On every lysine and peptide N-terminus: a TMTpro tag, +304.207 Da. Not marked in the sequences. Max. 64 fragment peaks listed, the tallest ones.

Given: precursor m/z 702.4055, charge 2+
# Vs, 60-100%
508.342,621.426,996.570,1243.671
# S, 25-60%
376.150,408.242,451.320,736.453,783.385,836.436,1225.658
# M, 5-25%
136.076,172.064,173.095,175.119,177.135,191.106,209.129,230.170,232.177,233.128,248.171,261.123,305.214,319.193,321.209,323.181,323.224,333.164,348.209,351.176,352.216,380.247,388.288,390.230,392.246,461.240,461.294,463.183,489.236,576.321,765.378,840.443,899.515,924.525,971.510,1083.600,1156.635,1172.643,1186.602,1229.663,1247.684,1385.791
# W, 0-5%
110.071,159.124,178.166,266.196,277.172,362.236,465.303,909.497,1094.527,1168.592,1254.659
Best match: unidentified
Measured neutral mass: 1402.796 Da

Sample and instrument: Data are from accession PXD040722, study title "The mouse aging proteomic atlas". Organism(s): Mus musculus. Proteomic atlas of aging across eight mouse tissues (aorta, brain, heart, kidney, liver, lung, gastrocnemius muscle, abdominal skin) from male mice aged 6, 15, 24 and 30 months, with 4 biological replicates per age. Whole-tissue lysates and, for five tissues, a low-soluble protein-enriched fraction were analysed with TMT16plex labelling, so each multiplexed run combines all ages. Conditions of this sample: strain: C57BL/6J; genotype: wild type; mixed in run: ages 6, 15, 24 and 30 months. The digesting enzyme was trypsin. Instrument | Orbitrap Fusion Lumos.